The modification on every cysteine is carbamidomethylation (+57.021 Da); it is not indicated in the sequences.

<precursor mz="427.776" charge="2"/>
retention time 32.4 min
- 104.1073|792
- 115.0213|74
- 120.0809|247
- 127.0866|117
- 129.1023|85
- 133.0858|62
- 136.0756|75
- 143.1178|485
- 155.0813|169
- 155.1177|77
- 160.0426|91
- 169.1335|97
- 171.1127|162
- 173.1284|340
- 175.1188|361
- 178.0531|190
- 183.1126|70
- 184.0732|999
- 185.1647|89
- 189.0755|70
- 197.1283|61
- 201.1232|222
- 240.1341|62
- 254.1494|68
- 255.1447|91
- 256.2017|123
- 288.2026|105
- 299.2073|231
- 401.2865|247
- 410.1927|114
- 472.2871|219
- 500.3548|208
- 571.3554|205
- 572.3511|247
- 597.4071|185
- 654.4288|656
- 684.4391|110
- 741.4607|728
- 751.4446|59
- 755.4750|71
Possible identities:
1. LSGPVLLR, 0.99
Mods: none
Formula: C39H71N11O10
Monoisotopic mass: 853.5385 Da
Share of listed intensity explained: 40%
Backbone bonds with an ion: 7 of 7
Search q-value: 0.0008
Precursor neutral mass: 853.537 Da
Marked peaks: 175.12 -> y1, 288.20 -> y2, 401.29 -> y3, 500.35 -> y4, 597.41 -> y5, 299.21 -> y5++, 654.43 -> y6, 741.46 -> y7, 201.12 -> b2, 183.11 -> b2-H2O, 240.13 -> b3-H2O, 173.13 -> a2, 254.15 -> int(GPV)

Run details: Species sampled: Macrostomum lignano. Conditions of this sample: strain: DV1; material: adhesive footprints. The peptides come from proteins digested with trypsin. Fragmentation by HCD; spectra measured on Q Exactive.